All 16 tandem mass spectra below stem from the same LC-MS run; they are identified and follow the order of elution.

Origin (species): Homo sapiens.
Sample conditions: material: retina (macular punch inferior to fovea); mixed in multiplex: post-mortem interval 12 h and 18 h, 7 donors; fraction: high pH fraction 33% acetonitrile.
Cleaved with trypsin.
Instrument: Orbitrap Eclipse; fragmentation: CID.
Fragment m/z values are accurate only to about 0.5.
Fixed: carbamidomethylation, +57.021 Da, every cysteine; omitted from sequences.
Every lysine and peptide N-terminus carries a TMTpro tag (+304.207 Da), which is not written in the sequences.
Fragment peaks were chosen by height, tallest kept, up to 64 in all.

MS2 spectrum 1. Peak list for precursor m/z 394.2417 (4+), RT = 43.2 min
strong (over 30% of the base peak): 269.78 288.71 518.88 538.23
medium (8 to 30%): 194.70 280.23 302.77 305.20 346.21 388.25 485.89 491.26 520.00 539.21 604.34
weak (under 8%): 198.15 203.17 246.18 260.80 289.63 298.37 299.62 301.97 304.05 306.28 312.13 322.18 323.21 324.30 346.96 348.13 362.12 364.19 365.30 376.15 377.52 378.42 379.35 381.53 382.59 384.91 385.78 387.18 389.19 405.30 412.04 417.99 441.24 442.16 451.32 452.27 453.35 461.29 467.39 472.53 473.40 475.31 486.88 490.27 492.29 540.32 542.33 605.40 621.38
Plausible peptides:
1. WLKPEHR 99%
Modifications: only the fixed ones
Precursor mass error: -0.6 ppm
Explained intensity: 56%
Source protein: Aldehyde dehydrogenase family 16 member A1 (ALDH16A1, Q8IZ83)
Location: 48-54
Species: Homo sapiens
Stretches of unproven order: H6-R7
Ion assignments:
312.13 y2 +HR
441.24 y3 +E
538.23 y4 +P
269.78 y4(2+)
485.89 y5(2+) +K
491.26 b1 +W
604.34 b2 +L
302.77 b2(2+)
518.88 b3(2+) +K
442.16 y3+i
492.29 b1+i
539.21 y4+i
605.40 b2+i

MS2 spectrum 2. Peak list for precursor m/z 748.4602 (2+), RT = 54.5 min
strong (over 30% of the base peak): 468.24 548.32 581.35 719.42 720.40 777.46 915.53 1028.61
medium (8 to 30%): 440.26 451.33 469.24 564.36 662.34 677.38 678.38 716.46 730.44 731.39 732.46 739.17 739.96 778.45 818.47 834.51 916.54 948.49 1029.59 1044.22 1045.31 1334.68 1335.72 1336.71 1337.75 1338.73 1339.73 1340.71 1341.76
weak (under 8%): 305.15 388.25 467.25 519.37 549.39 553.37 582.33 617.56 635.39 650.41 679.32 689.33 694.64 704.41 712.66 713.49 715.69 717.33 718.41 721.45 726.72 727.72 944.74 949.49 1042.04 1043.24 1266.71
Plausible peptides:
1. YLPGVNPK 90%
2. YLPVGNPK 5%
These differ by one swap of neighbours.
Modifications: only the fixed ones
Precursor mass error: +0.2 ppm
Explained intensity: 48%
Source protein: Serine/threonine-protein kinase MAK (MAK, P20794)
Location: 486-493
Species: Homo sapiens
Stretches of unproven order: G4-V5
Ion assignments under the best match:
451.33 y1 +K
548.32 y2 +P
662.34 y3 +N
818.47 y5 +GV
915.53 y6 +P
1028.61 y7 +L
468.24 b1 +Y
581.35 b2 +L
678.38 b3 +P
834.51 b5 +GV
948.49 b6 +N
718.41 b4-17
440.26 a1
553.37 a2
650.41 a3
469.24 b1+i
549.39 y2+i
582.33 b2+i
679.32 b3+i
916.54 y6+i
949.49 b6+i
1029.59 y7+i

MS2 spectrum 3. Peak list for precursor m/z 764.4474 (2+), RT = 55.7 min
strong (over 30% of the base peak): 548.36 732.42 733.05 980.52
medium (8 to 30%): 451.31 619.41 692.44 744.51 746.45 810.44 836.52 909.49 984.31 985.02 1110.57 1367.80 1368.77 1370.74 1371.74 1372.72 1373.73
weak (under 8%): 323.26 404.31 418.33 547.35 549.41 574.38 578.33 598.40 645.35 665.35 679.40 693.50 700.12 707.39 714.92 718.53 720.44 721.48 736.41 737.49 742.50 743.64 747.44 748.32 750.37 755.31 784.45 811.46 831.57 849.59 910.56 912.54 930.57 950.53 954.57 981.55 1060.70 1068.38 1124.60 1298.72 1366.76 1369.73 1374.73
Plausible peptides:
1. LCTMVAPK 99%
Modifications: only the fixed ones
Precursor mass error: -0.5 ppm
Explained intensity: 30%
Source protein: Protein-cysteine N-palmitoyltransferase HHAT-like protein (HHATL, Q9HCP6)
Location: 89-96
Species: Homo sapiens
Stretches of unproven order: none
Ion assignments:
451.31 y1 +K
548.36 y2 +P
619.41 y3 +A
718.53 y4 +V
849.59 y5 +M
950.53 y6 +T
1110.57 y7 +C
418.33 b1 +L
578.33 b2 +C
679.40 b3 +T
810.44 b4 +M
909.49 b5 +V
980.52 b6 +A
549.41 y2+i
811.46 b4+i
910.56 b5+i
981.55 b6+i

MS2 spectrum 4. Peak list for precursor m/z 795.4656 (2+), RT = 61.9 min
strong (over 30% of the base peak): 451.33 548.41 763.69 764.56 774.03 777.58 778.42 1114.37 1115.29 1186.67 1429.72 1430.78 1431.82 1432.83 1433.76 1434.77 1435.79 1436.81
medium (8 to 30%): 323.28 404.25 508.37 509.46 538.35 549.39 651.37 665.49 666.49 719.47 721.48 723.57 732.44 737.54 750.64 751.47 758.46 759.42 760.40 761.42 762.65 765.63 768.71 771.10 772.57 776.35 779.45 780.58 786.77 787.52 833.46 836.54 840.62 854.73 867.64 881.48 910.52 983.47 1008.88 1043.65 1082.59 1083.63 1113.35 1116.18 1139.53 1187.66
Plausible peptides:
1. ATTMMVLSK 90%
Modifications: only the fixed ones
Precursor mass error: -0.7 ppm
Explained intensity: 10%
Source protein: Asparaginyl-tRNA synthetase (NARS2, Q96I59)
Location: 282-290
Species: Homo sapiens
Stretches of unproven order: A1-M4
Ion assignments:
451.33 y1 +K
538.35 y2 +S
651.37 y3 +L
750.64 y4 +V
881.48 y5 +M
840.62 b5
1139.53 b8 +VLS
732.44 y4-18
786.77 precursor-18(2+)

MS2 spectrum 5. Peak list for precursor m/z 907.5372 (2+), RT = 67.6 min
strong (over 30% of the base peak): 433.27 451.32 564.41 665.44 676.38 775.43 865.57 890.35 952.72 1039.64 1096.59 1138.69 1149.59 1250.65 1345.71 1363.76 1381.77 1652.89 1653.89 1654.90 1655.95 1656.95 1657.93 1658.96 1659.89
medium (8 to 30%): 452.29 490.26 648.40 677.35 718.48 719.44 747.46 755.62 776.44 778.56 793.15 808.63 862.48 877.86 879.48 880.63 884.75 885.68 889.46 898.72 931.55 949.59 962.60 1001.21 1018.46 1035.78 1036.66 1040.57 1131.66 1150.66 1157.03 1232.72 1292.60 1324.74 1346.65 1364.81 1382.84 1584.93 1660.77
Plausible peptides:
1. QGWVSSSLTLK 99%
Modifications: only the fixed ones
Precursor mass error: +0.2 ppm
Explained intensity: 60%
Source protein: Basal cell adhesion molecule (BCAM, P50895)
Location: 500-510
Species: Homo sapiens
Stretches of unproven order: none
Ion assignments:
451.32 y1 +K
564.41 y2 +L
665.44 y3 +T
778.56 y4 +L
865.57 y5 +S
952.72 y6 +S
1039.64 y7 +S
1138.69 y8 +V
1324.74 y9 +W
1381.77 y10 +G
433.27 b1 +Q
490.26 b2 +G
676.38 b3 +W
775.43 b4 +V
862.48 b5 +S
949.59 b6 +S
1036.66 b7 +S
1149.59 b8 +L
1250.65 b9 +T
1363.76 b10 +L
931.55 b6-18
1018.46 b7-18
1131.66 b8-18
1232.72 b9-18
1345.71 b10-18
747.46 a4
648.40 a3 or y3-17
898.72 precursor-18(2+)
452.29 y1+i
677.35 b3+i
776.44 b4+i
1040.57 y7+i
1150.66 b8+i
1346.65 b10-18+i
1382.84 y10+i

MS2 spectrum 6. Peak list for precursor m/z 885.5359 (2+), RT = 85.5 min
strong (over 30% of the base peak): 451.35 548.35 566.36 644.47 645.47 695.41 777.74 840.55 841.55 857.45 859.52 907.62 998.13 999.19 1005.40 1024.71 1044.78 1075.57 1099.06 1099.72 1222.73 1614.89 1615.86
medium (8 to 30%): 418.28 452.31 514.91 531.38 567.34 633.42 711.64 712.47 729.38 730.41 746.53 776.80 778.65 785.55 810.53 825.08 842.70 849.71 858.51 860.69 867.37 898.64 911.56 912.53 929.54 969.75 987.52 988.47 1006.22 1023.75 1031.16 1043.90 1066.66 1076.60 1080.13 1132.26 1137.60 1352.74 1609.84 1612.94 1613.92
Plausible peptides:
1. LSQILTDFPK 99%
Modifications: only the fixed ones
Precursor mass error: -0.7 ppm
Explained intensity: 35%
Source protein: GTP-binding protein 4 (GTPBP4, Q9BZE4)
Location: 62-71
Species: Homo sapiens
Stretches of unproven order: S2-Q3
Ion assignments:
451.35 y1 +K
548.35 y2 +P
695.41 y3 +F
810.53 y4 +D
911.56 y5 +T
1024.71 y6 +L
1137.60 y7 +I
1352.74 y9 +SQ
418.28 b1 +L
746.53 b4 +SQI
859.52 b5 +L
1075.57 b7 +TD
1222.73 b8 +F
531.38 y2-17
729.38 b4-17
841.55 b5-18
633.42 b3 or y8(2+)
452.31 y1+i
842.70 b5-18+i
860.69 b5+i
912.53 y5+i
1076.60 b7+i

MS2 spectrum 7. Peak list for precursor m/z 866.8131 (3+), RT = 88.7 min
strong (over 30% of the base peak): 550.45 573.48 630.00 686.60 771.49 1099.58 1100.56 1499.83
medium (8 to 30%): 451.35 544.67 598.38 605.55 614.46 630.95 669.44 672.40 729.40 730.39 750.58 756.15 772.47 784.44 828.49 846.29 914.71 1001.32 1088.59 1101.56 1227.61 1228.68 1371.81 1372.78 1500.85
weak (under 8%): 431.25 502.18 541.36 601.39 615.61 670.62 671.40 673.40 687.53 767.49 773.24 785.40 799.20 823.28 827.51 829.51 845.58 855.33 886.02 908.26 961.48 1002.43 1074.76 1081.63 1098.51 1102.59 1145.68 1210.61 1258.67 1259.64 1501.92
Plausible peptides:
1. GPNVVGPYGLLQPFADAM[Oxidation]K 99%
Modifications: oxidation on M18
Precursor mass error: +0.1 ppm
Explained intensity: 83%
Source protein: NADH-ubiquinone oxidoreductase chain 1 (MT-ND1, P03886)
Location: 36-54
Species: Homo sapiens
Stretches of unproven order: G1-V4, P7-Y8
Ion assignments:
451.35 y1 +K
598.38 y2 +M[Oxidation]
669.44 y3 +A
784.44 y4 +D
855.33 y5 +A
1099.58 y7 +PF
550.45 y7(2+)
1227.61 y8 +Q
614.46 y8(2+)
756.15 y11(2+) +GLL
886.02 y13(2+) +PY
914.71 y14(2+) +G
672.40 b4
771.49 b5 +V
828.49 b6 +G
1088.59 b8 +PY
1145.68 b9 +G
573.48 b9(2+)
1258.67 b10 +L
630.00 b10(2+)
1371.81 b11 +L
686.60 b11(2+)
1499.83 b12 +Q
750.58 b12(2+)
799.20 b13(2+) +P
908.26 b15(2+) +FA
1001.32 b17(2+) +DA
1074.76 b18(2+) +M[Oxidation]
767.49 y4-17
1081.63 y7-18
1210.61 y8-17
431.25 a2
670.62 y3+i
673.40 b4+i
772.47 b5+i
785.40 y4+i
829.51 b6+i
1100.56 y7+i
1228.68 y8+i
1259.64 b10+i
1372.78 b11+i
1500.85 b12+i

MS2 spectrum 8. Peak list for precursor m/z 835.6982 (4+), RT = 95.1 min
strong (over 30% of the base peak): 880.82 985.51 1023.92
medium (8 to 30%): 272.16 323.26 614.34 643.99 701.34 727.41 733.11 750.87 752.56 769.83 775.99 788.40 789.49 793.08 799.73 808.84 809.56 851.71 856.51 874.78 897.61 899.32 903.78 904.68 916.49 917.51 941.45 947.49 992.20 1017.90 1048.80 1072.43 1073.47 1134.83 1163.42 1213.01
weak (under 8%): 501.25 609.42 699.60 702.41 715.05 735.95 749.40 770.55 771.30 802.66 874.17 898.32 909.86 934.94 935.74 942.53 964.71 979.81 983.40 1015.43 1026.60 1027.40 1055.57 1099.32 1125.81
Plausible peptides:
1. SHEILSISDPQTLASVLTAGVQSSLNDPR 99%
Modifications: only the fixed ones
Precursor mass error: -0.2 ppm
Explained intensity: 31%
Source protein: Retinol-binding protein 3 (RBP3, P10745)
Location: 58-86
Species: Homo sapiens
Stretches of unproven order: S1-D9, P10-V16, L25-D27, P28-R29
Ion assignments:
272.16 y2 +PR
614.34 y5 +LND
701.34 y6 +S
788.40 y7 +S
916.49 y8 +Q
1015.43 y9 +V
1072.43 y10 +G
643.99 b9(2+)
992.20 b16(2+)
1048.80 b17(2+) +L
1099.32 b18(2+) +T
1134.83 b19(2+) +A
1163.42 b20(2+) +G
1213.01 b21(2+) +V
1055.57 y10-17
856.51 a5
899.32 b14(2+) or y8-17
702.41 y6+i
789.49 y7+i
917.51 y8+i
1073.47 y10+i

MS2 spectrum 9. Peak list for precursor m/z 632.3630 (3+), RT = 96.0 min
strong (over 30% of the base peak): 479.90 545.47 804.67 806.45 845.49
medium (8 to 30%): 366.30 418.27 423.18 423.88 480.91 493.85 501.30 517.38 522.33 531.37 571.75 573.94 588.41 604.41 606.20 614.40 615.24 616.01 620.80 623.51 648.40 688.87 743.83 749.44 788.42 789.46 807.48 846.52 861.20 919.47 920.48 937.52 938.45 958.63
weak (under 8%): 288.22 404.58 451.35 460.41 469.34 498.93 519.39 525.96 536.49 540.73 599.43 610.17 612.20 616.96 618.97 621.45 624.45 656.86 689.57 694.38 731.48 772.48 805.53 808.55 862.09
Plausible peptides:
1. VLDVNLMGTFNVIR 99%
Modifications: only the fixed ones
Precursor mass error: +0.0 ppm
Explained intensity: 61%
Source protein: 3-hydroxyacyl-CoA dehydrogenase type-2 (HSD17B10, Q99714)
Location: 117-130
Species: Homo sapiens
Stretches of unproven order: V1-L2, D3-N5, N11-V12
Ion assignments:
288.22 y2 +IR
501.30 y4 +NV
648.40 y5 +F
749.44 y6 +T
806.45 y7 +G
937.52 y8 +M
469.34 y8(2+)
525.96 y9(2+) +L
517.38 b2 +VL
845.49 b5 +DVN
958.63 b6 +L
479.90 b6(2+)
545.47 b7(2+) +M
804.67 b12(2+)
861.20 b13(2+) +I
788.42 y7-18
919.47 y8-18
623.51 y11-18(2+)
614.40 b3-18
688.87 b10-18(2+)
604.41 a3
573.94 b8(2+) or y10-18(2+)
789.46 y7-18+i
807.48 y7+i
846.52 b5+i
920.48 y8-18+i
938.45 y8+i

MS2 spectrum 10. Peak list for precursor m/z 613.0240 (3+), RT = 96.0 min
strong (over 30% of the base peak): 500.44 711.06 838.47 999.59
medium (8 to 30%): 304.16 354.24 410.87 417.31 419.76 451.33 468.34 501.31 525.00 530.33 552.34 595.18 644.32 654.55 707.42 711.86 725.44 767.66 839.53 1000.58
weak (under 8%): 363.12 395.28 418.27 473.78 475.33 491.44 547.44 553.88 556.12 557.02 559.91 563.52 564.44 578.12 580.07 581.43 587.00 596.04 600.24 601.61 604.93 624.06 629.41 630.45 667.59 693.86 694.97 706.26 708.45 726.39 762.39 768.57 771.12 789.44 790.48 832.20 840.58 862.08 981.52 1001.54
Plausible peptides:
1. LYGSLPLCVLLER 99%
Modifications: only the fixed ones
Precursor mass error: -0.1 ppm
Explained intensity: 67%
Source protein: CAAX prenyl protease 2 (RCE1, Q9Y256)
Location: 307-319
Species: Homo sapiens
Stretches of unproven order: L1-Y2, G3-S4, E12-R13
Ion assignments:
304.16 y2 +ER
417.31 y3 +L
530.33 y4 +L
629.41 y5 +V
789.44 y6 +C
395.28 y6(2+)
999.59 y8 +PL
500.44 y8(2+)
557.02 y9(2+) +L
581.43 b2 +LY
725.44 b4 +GS
838.47 b5 +L
419.76 b5(2+)
468.34 b6(2+) +P
525.00 b7(2+) +L
604.93 b8(2+) +C
654.55 b9(2+) +V
711.06 b10(2+) +L
767.66 b11(2+) +L
707.42 b4-18
708.45 b4-18+i
726.39 b4+i
790.48 y6+i
839.53 b5+i
1000.58 y8+i

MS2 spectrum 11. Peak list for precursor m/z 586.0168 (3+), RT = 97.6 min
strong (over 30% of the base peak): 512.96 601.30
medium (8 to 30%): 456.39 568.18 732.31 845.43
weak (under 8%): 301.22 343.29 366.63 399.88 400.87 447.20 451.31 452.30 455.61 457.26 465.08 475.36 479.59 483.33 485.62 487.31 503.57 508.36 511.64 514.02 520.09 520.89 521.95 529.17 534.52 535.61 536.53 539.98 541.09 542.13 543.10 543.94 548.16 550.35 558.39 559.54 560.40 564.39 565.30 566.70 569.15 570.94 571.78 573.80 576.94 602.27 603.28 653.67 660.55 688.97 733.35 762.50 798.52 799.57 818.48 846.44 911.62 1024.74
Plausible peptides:
1. LGLPLLLMPEEAR 99%
Modifications: only the fixed ones
Precursor mass error: -0.2 ppm
Explained intensity: 64%
Source protein: tRNA-splicing endonuclease subunit Sen34 (TSEN34, Q9BSV6)
Location: 46-58
Species: Homo sapiens
Stretches of unproven order: L1-P4, P9-R13
Ion assignments:
601.30 y5
732.31 y6 +M
845.43 y7 +L
536.53 y9(2+) +LL
798.52 b5
911.62 b6 +L
456.39 b6(2+)
1024.74 b7 +L
512.96 b7(2+)
602.27 y5+i
733.35 y6+i
799.57 b5+i
846.44 y7+i

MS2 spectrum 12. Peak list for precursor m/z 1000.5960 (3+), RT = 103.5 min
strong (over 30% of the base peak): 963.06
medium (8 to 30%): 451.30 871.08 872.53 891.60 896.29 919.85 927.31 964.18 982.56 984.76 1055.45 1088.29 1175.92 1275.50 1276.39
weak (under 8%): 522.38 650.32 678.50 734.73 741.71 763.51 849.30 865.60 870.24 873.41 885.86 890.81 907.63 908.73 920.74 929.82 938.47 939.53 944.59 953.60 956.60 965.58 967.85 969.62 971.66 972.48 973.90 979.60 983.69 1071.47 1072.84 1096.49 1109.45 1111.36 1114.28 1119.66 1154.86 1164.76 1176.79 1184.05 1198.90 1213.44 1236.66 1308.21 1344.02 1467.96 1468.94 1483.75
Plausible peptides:
1. QILLLQLDLIEQQQQQLQAK 90%
Modifications: only the fixed ones
Precursor mass error: -0.5 ppm
Explained intensity: 20%
Source protein: Male-specific lethal 1 homolog (MSL1, Q68DK7)
Location: 224-243
Species: Homo sapiens
Stretches of unproven order: Q1-I10, E11-Q13
Ion assignments:
451.30 y1 +K
522.38 y2 +A
650.32 y3 +Q
763.51 y4 +L
891.60 y5 +Q
1467.96 b10
927.31 b13(2+) +EQQ
1055.45 b15(2+) +QQ
1175.92 b17(2+) +QL
871.08 y12-18(2+)
982.56 b14-18(2+) or b14-17(2+)
1468.94 b10+i

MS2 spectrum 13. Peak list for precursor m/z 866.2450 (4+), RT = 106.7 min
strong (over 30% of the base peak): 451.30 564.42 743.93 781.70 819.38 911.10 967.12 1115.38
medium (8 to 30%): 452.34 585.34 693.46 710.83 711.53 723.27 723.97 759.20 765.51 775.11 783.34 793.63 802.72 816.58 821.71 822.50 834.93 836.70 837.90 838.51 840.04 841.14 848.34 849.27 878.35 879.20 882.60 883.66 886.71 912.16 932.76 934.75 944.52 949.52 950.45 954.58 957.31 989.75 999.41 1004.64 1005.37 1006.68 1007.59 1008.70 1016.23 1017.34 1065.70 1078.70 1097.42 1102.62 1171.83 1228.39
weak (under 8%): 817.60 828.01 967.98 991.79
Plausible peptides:
1. LLTQLHYCESTGIPLVVIIGEQELK 99%
Modifications: only the fixed ones
Precursor mass error: +0.2 ppm
Explained intensity: 31%
Source protein: Histidine--tRNA ligase, mitochondrial (HARS2, P49590)
Location: 449-473
Species: Homo sapiens
Stretches of unproven order: L1-S10, T11-G12, P14-L15, G20-Q22
Ion assignments:
451.30 y1 +K
564.42 y2 +L
693.46 y3 +E
1007.59 y6 +GEQ
821.71 y12(2+)
878.35 y13(2+) +I
957.31 y15(2+) +TG
911.10 b13(2+)
1016.23 b15(2+) +PL
1115.38 b17(2+) +VV
1171.83 b18(2+) +I
1228.39 b19(2+) +I
1102.62 y7-18
991.79 y16-18(2+)
452.34 y1+i
1008.70 y6+i

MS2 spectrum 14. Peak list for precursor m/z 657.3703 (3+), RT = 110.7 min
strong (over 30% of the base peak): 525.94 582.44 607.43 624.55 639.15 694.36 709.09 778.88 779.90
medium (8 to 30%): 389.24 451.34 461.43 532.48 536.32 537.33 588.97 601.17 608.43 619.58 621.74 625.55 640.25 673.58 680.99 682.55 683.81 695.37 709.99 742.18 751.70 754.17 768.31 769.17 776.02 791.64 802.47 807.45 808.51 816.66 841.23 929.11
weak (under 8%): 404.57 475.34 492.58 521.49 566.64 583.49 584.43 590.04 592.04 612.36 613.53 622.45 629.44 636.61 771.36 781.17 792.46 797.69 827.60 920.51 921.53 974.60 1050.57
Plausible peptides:
1. VSLM[Oxidation]GLEILSAFVDR 99%
Modifications: oxidation on M4
Precursor mass error: +0.6 ppm
Explained intensity: 36%
Source protein: Isoform 3 of CLIP-associating protein 2 (CLASP2, O75122-3)
Location: 66-80
Species: Homo sapiens
Stretches of unproven order: V1-L3, M4-E7, D14-R15
Ion assignments:
389.24 y3 +VDR
536.32 y4 +F
607.43 y5 +A
694.36 y6 +S
807.45 y7 +L
920.51 y8 +I
683.81 y12(2+)
1050.57 b7
639.15 b9(2+) +IL
682.55 b10(2+) +S
791.64 b12(2+) +AF
841.23 b13(2+) +V
673.58 b10-18(2+)
709.09 b11-18(2+)
537.33 y4+i
608.43 y5+i
695.37 y6+i

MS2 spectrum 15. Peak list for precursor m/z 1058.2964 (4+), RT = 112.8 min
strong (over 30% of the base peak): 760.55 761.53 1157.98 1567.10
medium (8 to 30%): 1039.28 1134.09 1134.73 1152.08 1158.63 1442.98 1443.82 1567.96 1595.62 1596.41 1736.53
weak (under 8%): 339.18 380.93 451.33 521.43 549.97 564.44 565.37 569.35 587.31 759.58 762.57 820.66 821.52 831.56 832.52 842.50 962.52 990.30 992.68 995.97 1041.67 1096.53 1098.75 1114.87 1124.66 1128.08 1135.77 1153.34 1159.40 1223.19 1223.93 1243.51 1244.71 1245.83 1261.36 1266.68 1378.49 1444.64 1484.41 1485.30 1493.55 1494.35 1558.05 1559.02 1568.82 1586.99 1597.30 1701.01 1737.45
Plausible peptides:
1. NFFEPTLLCNVTQDMLCTHEETFGPLAPVIK 90%
Modifications: only the fixed ones
Precursor mass error: +1.6 ppm
Explained intensity: 39%
Source protein: Succinate-semialdehyde dehydrogenase, mitochondrial (ALDH5A1, P51649)
Location: 418-448
Species: Homo sapiens
Stretches of unproven order: N1-E4, P5-L8, C9-E21, P25-L26, P28-V29
Ion assignments:
451.33 y1 +K
564.44 y2 +I
760.55 y4 +PV
380.93 y4(2+)
831.56 y5 +A
1041.67 y7 +PL
1098.75 y8 +G
549.97 y8(2+)
842.50 b4
1266.68 b8
1442.98 b21(2+)
1493.55 b22(2+) +T
1567.10 b23(2+) +F
1484.41 b22-18(2+)
1595.62 b24(2+) or y25(2+)
565.37 y2+i
761.53 y4+i
832.52 y5+i

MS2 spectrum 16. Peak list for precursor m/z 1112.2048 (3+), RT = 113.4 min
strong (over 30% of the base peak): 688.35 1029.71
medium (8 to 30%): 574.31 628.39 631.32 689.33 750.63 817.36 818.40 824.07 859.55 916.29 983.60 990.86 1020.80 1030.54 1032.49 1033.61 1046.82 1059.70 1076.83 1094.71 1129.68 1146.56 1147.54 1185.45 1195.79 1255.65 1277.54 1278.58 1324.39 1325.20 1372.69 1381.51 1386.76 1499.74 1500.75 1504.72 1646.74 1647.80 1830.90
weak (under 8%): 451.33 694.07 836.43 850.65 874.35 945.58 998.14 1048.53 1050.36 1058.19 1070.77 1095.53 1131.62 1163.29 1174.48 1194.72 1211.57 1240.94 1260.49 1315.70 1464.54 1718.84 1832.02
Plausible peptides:
1. EEATTFSNAMLFALNIMNSQEGGPSSQR 99%
Modifications: only the fixed ones
Precursor mass error: -0.1 ppm
Explained intensity: 67%
Source protein: Ena/VASP-like protein (EVL, Q9UI08)
Location: 96-123
Species: Homo sapiens
Stretches of unproven order: E1-T5, S7-A9, M10-L11, N15-I16, P24-R28
Ion assignments:
574.31 y5
631.32 y6 +G
688.35 y7 +G
817.36 y8 +E
945.58 y9 +Q
1032.49 y10 +S
1146.56 y11 +N
1277.54 y12 +M
1504.72 y14 +NI
836.43 b5
983.60 b6 +F
1255.65 b9 +SNA
628.39 b9(2+)
1499.74 b11 +ML
1646.74 b12 +F
824.07 b12(2+)
859.55 b13(2+) +A
1830.90 b14 +L
916.29 b14(2+)
1029.71 b16(2+) +NI
1195.79 b19(2+) +MNS
1324.39 b21(2+) +QE
1381.51 b23(2+) +GG
1260.49 y12-17
1020.80 b16-18(2+)
1386.76 y26(2+) or b10
689.33 y7+i
1033.61 y10+i
1147.54 y11+i
1278.58 y12+i
1500.75 b11+i
1647.80 b12+i
1832.02 b14+i